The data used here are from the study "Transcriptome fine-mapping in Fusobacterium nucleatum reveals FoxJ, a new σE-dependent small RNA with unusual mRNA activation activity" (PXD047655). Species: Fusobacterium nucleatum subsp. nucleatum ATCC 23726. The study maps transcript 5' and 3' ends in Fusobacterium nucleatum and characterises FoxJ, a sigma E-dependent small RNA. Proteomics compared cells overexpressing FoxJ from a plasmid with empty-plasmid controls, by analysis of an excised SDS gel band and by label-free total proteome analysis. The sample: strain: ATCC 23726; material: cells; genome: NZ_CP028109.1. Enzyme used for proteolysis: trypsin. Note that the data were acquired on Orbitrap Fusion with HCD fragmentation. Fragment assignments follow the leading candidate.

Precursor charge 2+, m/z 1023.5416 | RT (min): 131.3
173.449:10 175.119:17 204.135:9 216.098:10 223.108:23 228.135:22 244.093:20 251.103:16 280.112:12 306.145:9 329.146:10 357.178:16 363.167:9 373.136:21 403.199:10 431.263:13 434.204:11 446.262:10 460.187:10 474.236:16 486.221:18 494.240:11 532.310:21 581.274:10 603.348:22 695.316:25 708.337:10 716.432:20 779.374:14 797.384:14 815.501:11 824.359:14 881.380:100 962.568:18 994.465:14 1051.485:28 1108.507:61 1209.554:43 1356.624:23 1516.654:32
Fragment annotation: {"603.348": "y7", "228.135": "b2", "373.136": "int. NEE", "532.310": "y6", "716.432": "y8", "486.221": "b4", "962.568": "y10", "357.178": "b3", "431.263": "y5", "815.501": "y9", "216.098": "int. TGG", "204.135": "y2"}
Leading candidate: INEELNEEIFVLATGGLGK [very strong]
Mods: none | Precursor error: +0.3 ppm | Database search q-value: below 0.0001 | Source protein: Type III pantothenate kinase (coaX, Q8RFE4) | Residues: 209-227 | Observed mass: 2045.069 Da | Order not fixed by the main ion series: I1-N2, L5-I9, G15-L17, G18-K19